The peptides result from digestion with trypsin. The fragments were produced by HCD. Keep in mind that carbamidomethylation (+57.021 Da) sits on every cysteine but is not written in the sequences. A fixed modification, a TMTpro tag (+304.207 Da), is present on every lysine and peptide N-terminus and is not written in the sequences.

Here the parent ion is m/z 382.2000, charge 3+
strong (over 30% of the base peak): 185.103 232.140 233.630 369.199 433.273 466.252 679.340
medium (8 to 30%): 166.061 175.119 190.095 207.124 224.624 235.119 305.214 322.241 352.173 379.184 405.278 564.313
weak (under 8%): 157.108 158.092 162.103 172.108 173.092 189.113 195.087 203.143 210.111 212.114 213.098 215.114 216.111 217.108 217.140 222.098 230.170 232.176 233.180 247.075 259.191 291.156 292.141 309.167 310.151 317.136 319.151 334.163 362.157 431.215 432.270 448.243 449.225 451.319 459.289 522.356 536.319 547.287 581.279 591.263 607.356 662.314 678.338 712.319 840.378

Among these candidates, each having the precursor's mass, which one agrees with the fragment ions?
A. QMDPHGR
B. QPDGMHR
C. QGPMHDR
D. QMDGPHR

Choose A, QMDPHGR.

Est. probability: 99%
Fragment matches: 175.119 y1, 232.140 y2, 369.199 y3, 185.103 y3^2, 466.252 y4, 233.630 y4^2, 581.279 y5, 712.319 y6, 433.273 b1, 564.313 b2, 679.340 b3, 157.108 y1-18, 158.092 y1-17, 215.114 y2-17, 352.173 y3-17, 448.243 y4-18, 449.225 y4-17, 547.287 b2-17, 662.314 b3-17, 405.278 a1, 536.319 a2, 195.087 internal HG, 207.124 internal PH-28, 235.119 internal PH, 247.075 internal MD, 292.141 internal PHG, 305.214 whole tag